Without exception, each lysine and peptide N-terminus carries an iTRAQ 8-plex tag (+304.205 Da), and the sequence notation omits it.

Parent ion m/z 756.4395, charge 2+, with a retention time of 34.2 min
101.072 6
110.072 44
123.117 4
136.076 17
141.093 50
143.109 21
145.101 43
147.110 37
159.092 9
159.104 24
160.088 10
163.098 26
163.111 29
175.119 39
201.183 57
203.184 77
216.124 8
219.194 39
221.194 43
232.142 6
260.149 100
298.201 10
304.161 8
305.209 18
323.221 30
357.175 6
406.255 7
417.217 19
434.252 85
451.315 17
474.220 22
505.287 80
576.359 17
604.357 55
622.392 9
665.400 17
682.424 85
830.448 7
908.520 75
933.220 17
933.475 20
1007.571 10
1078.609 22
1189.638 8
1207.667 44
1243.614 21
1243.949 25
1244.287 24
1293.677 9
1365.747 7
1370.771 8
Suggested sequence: EAVPEPPLLSR
Conf.: near certain
Modified residues: only the fixed ones
Chemical formula: C61[13C]7H114N17[15N]O20
Calculated monoisotopic mass: 1510.8662 Da
Matched intensity: 35%
Bonds covered: 5 of 10
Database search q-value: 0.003
Residues whose order the peaks leave open: P4-E5, P6-S10
Peak labels:
ion	m/z
y1 +R	175.12
y6	682.42
y8 +PE	908.52
y9 +V	1007.57
y10 +A	1078.61
b1 +E	434.25
b2 +A	505.29
b3 +V	604.36
b5 +PE	830.45
y6-NH3	665.40
a1	406.26
a3	576.36
whole tag	305.21

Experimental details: Experimental condition: organism: Mus musculus; strain: C57BL/6; material: circulating small extracellular vesicles from blood; extract: ultracentrifugation-purified small extracellular vesicles, tryptic peptides; diet: control diet and high fat diet samples mixed (iTRAQ). Cleavage enzyme: trypsin. Spectrometer: Q Exactive.